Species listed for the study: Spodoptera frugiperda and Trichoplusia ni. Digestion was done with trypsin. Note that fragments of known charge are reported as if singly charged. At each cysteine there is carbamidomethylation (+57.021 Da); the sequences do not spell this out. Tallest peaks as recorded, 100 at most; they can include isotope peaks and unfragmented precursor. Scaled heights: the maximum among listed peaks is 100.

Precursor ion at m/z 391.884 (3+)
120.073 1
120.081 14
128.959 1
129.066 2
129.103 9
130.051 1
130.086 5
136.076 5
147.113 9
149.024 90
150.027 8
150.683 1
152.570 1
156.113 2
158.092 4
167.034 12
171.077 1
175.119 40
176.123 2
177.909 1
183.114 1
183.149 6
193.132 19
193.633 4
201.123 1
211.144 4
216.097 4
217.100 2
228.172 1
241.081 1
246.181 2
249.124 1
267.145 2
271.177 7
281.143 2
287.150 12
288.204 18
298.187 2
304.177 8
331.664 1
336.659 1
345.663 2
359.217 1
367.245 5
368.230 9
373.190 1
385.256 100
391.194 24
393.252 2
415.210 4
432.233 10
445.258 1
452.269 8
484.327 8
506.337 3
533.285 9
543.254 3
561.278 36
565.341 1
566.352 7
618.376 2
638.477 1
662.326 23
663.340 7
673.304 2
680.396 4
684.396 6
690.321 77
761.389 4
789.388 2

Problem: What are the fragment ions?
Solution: immonium F at 120.081, y1-NH3 at 158.092, y1 at 175.119, y1 isotope at 176.123, internal PL-CO at 183.149, y3^2 at 193.132, y3^2 isotope at 193.633, internal PL at 211.144, y2-NH3 at 271.177, b4^2 at 281.143, b2-NH3 at 287.150, y2 at 288.204, b2 at 304.177, b5-H2O^2 at 336.659, b5^2 at 345.663, y3-H2O at 367.245, y3-NH3 at 368.230, y3 at 385.256, b3-NH3 at 415.210, b3 at 432.233, y4 at 484.327, a4 at 533.285, internal RQEE at 543.254, b4 at 561.278, a5 at 662.326, b5 at 690.321, b6 at 789.388

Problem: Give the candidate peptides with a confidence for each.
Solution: FRQEEVPLR 99%

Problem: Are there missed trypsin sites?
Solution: The count is 1, after R2.

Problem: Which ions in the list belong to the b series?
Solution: b2, b3, b4, b5 and b6.